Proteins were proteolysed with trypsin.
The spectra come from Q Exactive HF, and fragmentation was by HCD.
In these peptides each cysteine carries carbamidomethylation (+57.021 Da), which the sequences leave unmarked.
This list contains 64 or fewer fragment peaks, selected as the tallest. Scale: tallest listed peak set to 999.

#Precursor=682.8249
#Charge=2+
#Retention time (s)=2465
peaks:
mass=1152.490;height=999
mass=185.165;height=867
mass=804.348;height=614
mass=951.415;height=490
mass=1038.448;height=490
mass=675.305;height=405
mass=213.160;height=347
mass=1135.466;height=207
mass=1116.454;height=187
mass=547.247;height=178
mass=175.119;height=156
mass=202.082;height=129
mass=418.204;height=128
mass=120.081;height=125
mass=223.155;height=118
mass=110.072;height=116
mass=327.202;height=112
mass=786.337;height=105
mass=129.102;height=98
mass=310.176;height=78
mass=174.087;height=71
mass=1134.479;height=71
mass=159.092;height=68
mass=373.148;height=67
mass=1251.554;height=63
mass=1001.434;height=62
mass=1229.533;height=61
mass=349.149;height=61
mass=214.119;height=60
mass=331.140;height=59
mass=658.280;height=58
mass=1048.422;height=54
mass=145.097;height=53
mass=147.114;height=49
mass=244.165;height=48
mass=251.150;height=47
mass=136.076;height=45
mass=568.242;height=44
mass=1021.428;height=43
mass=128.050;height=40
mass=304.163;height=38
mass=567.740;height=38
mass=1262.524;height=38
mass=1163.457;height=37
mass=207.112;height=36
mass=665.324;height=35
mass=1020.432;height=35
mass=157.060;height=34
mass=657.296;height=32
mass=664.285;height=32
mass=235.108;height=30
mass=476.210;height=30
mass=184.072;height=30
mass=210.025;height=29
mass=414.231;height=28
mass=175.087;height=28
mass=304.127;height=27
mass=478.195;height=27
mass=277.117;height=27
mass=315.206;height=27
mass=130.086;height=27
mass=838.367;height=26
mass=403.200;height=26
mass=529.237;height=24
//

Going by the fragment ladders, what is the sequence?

The precursor sits at m/z 682.8249 with charge 2+, so the neutral mass is 1363.635 Da.

Reading from the C-terminal end, the y series starts at water plus a proton (19.018):
y1 175.119: +156.101 = R
y2 304.163: +129.044 = E
y3 418.204: +114.041 = N
y4 547.247: +129.043 = E
y5 675.305: +128.058 = Q
y6 804.348: +129.043 = E
y7 951.415: +147.067 = F
y8 1038.448: +87.033 = S
y9 1152.490: +114.042 = N
y10 1251.554: +99.064 = V
From the final y ion to the whole peptide (MH+): 113.09 = L/I

b ions, from the N-terminus, starting at a proton (1.007):
b2 213.160: +212.153 = perhaps L/I + V (order unknown)
b3 327.202: +114.042 = N
b4 414.231: +87.029 = S

This spectrum was matched to LVNSFEQENER, which has a computed mass of 1363.637 Da. The steps do not tell L from I, so the letters chosen there are not shown by the ladders.

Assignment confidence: 0.99
Annotation: {"1152.490": "y(9)", "185.165": "a(2)", "804.348": "y(6)", "951.415": "y(7)", "1038.448": "y(8)", "675.305": "y(5)", "213.160": "b(2)", "1135.466": "y(9)-NH3", "547.247": "y(4)", "175.119": "y(1)", "202.082": "int. NS", "418.204": "y(3)", "120.081": "F immonium", "327.202": "b(3)", "786.337": "y(6)-H2O", "310.176": "b(3)-NH3", "174.087": "int. NS-CO", "1134.479": "y(9)-H2O", "1251.554": "y(10)", "349.149": "int. NSF", "214.119": "int. VN", "331.140": "int. NSF-H2O", "658.280": "y(5)-NH3", "568.242": "y(9)-H2O²⁺ 13C", "1021.428": "y(8)-NH3", "304.163": "y(2)", "567.740": "y(9)-H2O²⁺", "207.112": "int. SF-CO", "1020.432": "y(8)-H2O", "657.296": "y(5)-H2O", "235.108": "int. SF", "476.210": "y(7)²⁺", "184.072": "int. NS-H2O", "414.231": "b(4)", "478.195": "int. NSFE", "277.117": "int. FE", "529.237": "y(4)-H2O"}